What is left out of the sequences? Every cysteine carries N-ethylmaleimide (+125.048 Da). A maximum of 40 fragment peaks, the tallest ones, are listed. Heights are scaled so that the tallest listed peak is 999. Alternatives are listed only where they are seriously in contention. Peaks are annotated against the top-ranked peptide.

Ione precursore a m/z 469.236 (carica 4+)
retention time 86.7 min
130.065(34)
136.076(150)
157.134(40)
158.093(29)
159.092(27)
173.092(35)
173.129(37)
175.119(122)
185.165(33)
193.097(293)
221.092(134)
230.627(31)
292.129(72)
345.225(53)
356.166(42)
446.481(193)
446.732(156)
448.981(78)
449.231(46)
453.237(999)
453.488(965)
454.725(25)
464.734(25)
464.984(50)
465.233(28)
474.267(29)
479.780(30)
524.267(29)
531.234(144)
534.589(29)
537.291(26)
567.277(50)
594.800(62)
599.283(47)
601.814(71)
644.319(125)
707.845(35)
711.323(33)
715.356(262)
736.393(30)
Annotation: 453.237 [precursor-CH4SO 4+] | 453.488 [precursor-CH4SO 4+ isotope] | 175.119 [y1] | 594.800 [y9 2+] | 345.225 [y3] | 464.984 [precursor-NH3 4+] | 567.277 [b13 3+] | 599.283 [b9-NH3 2+] | 707.845 [y11 2+] | 230.627 [b3 2+] | 524.267 [y12 3+] | 474.267 [y4] | 158.093 [y1-NH3] | 465.233 [precursor-NH3 4+ isotope] | 159.092 [imm(W)] | 464.734 [precursor-H2O 4+]
Assignment: M(ox)RRPEGWREWEAVR
How sure: 90%
PTMs: oxidation on M1; Molecular formula: C81H124N28O22S; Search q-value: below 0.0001; Measured neutral mass: 1872.915 Da; Stretches of unproven order: M1-R2, P4-E5, G6-W10, A12-V13
Looks chimeric with: GYAIQCR/2 at m/z 468.22, with 221.092 [b2] | 292.129 [b3] | 531.234 [y3] | 644.319 [y4] | 715.356 [y5]

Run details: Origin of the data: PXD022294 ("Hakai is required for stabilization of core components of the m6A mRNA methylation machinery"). The sample originates from Drosophila melanogaster. Conditions of this sample: strain: S2R+; material: cells; genotype: control knockdown (lacZ dsRNA). Proteolysis: trypsin. How were the spectra acquired? On Q Exactive Plus, using HCD.